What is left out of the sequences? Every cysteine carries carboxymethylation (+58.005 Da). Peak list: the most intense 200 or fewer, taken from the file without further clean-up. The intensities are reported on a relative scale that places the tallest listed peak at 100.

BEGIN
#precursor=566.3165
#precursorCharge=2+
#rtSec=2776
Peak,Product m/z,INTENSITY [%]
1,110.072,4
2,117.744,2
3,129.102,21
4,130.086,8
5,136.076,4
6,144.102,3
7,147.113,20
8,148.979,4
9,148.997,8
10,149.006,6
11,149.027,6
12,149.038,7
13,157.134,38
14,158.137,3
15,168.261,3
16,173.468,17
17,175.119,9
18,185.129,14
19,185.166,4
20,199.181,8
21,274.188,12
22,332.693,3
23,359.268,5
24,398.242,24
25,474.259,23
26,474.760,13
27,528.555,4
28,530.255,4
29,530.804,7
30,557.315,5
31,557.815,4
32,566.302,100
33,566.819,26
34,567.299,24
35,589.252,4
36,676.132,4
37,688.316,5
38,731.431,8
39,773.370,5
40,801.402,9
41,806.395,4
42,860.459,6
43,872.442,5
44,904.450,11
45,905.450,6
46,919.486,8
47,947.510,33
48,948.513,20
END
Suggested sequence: ALSEEKDVLK - 99%
PTMs: none | Formula: C49H86N12O18 | Matched intensity: 42% | From protein: Centrosomal protein of 55 kDa (CEP55, Q53EZ4) | Location: 120-129 | Neutral mass: 1130.618 Da | Order taken from the database: K6-D7
Peak labels:
147.113 → y_1
359.268 → y_3
731.431 → y_6
860.459 → y_7
947.510 → y_8
474.259 → y_8(2+)
530.804 → y_9(2+)
185.129 → b_2
530.255 → b_5
773.370 → b_7
872.442 → b_8
129.102 → y_1-H2O
130.086 → y_1-NH3
157.134 → a_2
557.315 → parent-H2O(2+)
158.137 → a_2+i
474.760 → y_8(2+)+i
557.815 → parent-H2O(2+)+i
948.513 → y_8+i

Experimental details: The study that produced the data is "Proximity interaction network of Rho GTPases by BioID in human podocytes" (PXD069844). The specimen is from Homo sapiens. Conditions of this sample: material: immortalized podocytes, streptavidin pulldown; treatment: BioID bait Cdc42; genotype: wild type. Digestion: trypsin. Instrument used: Orbitrap Fusion.